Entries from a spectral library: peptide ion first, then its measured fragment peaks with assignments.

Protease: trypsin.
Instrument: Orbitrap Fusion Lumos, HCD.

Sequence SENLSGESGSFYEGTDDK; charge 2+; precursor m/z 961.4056
mz: 126.055, h: 14
mz: 138.055, h: 29
mz: 168.066, h: 19
mz: 186.076, h: 19
mz: 200.140, h: 9, ion: internal NL-CO
mz: 204.087, h: 76
mz: 217.082, h: 18, ion: b_2
mz: 228.135, h: 13, ion: internal NL
mz: 262.140, h: 13, ion: y_2
mz: 331.126, h: 67, ion: b_3
mz: 366.140, h: 30
mz: 377.167, h: 17, ion: y_3
mz: 416.215, h: 40, ion: a_4
mz: 444.210, h: 51, ion: b_4
mz: 487.253, h: 9
mz: 513.231, h: 15, ion: b_5-H2O
mz: 514.215, h: 12, ion: b_5-NH3
mz: 531.242, h: 38, ion: b_5
mz: 535.237, h: 51, ion: y_5
mz: 558.290, h: 9
mz: 618.298, h: 11
mz: 664.280, h: 39, ion: y_6
mz: 675.319, h: 33
mz: 699.296, h: 10, ion: b_7-H2O
mz: 700.282, h: 17, ion: b_7-NH3
mz: 717.306, h: 32, ion: b_7
mz: 774.396, h: 12
mz: 788.396, h: 9
mz: 804.340, h: 18, ion: b_8
mz: 827.344, h: 39, ion: y_7
mz: 853.364, h: 28, ion: y_16^2
mz: 902.450, h: 10
mz: 938.161, h: 9
mz: 938.410, h: 18
mz: 938.659, h: 12
mz: 942.445, h: 9
mz: 943.385, h: 14
mz: 944.376, h: 12
mz: 944.963, h: 25
mz: 948.390, h: 9, ion: b_10
mz: 952.396, h: 53, ion: precursor-H2O^2
mz: 952.894, h: 68, ion: precursor-NH3^2
mz: 955.708, h: 9
mz: 958.406, h: 12
mz: 963.400, h: 19
mz: 974.412, h: 23, ion: y_8
mz: 1031.490, h: 10
mz: 1055.468, h: 8
mz: 1061.442, h: 21, ion: y_9
mz: 1077.450, h: 9, ion: b_11-H2O
mz: 1118.461, h: 52, ion: y_10
mz: 1205.499, h: 89, ion: y_11
mz: 1249.609, h: 13
mz: 1258.524, h: 15, ion: b_12
mz: 1265.591, h: 21
mz: 1334.542, h: 19, ion: y_12
mz: 1366.638, h: 24
mz: 1387.566, h: 14, ion: b_13
mz: 1391.564, h: 88, ion: y_13
mz: 1437.674, h: 16
mz: 1460.584, h: 9, ion: y_14-H2O
mz: 1478.596, h: 100, ion: y_14
mz: 1508.715, h: 10
mz: 1591.680, h: 13, ion: y_15
Estimated probability: 99%

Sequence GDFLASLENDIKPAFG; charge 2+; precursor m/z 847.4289
mz: 120.081, h: 100, ion: immonium F
mz: 129.102, h: 23
mz: 136.076, h: 21
mz: 138.055, h: 5
mz: 141.102, h: 9
mz: 159.092, h: 6
mz: 169.097, h: 18
mz: 173.128, h: 10
mz: 175.119, h: 8
mz: 178.178, h: 56
mz: 183.113, h: 5
mz: 185.129, h: 4
mz: 197.129, h: 6
mz: 199.072, h: 4
mz: 201.124, h: 11
mz: 215.139, h: 7
mz: 217.082, h: 4
mz: 219.113, h: 5
mz: 223.108, h: 15, ion: y_2
mz: 227.103, h: 6
mz: 230.077, h: 9
mz: 231.098, h: 5
mz: 233.165, h: 15
mz: 235.108, h: 5
mz: 243.134, h: 6
mz: 244.093, h: 12
mz: 245.077, h: 5
mz: 254.150, h: 5
mz: 261.160, h: 12
mz: 274.120, h: 6
mz: 294.145, h: 4, ion: y_3
mz: 298.140, h: 5
mz: 312.156, h: 6
mz: 316.167, h: 8, ion: internal PAF
mz: 320.124, h: 38, ion: b_3
mz: 339.204, h: 5
mz: 341.109, h: 10, ion: internal END-H2O
mz: 343.162, h: 9, ion: internal NDI
mz: 346.141, h: 5
mz: 357.177, h: 8, ion: internal LEN
mz: 359.120, h: 16, ion: internal END
mz: 363.167, h: 6
mz: 388.188, h: 5
mz: 391.163, h: 4
mz: 391.198, h: 27, ion: y_4
mz: 405.214, h: 6, ion: a_4
mz: 426.199, h: 6
mz: 433.208, h: 7, ion: b_4
mz: 444.210, h: 7, ion: internal SLEN
mz: 444.260, h: 6, ion: internal KPAF
mz: 472.203, h: 12, ion: internal LEND
mz: 476.251, h: 6, ion: a_5
mz: 502.229, h: 6
mz: 504.243, h: 4, ion: b_5
mz: 519.292, h: 24, ion: y_5
mz: 541.226, h: 6
mz: 559.236, h: 10
mz: 630.274, h: 5
mz: 632.377, h: 6, ion: y_6
mz: 672.319, h: 5
mz: 990.492, h: 7, ion: y_9
mz: 1190.592, h: 8
mz: 1261.641, h: 6, ion: y_12
mz: 1454.583, h: 7
Estimated probability: 99%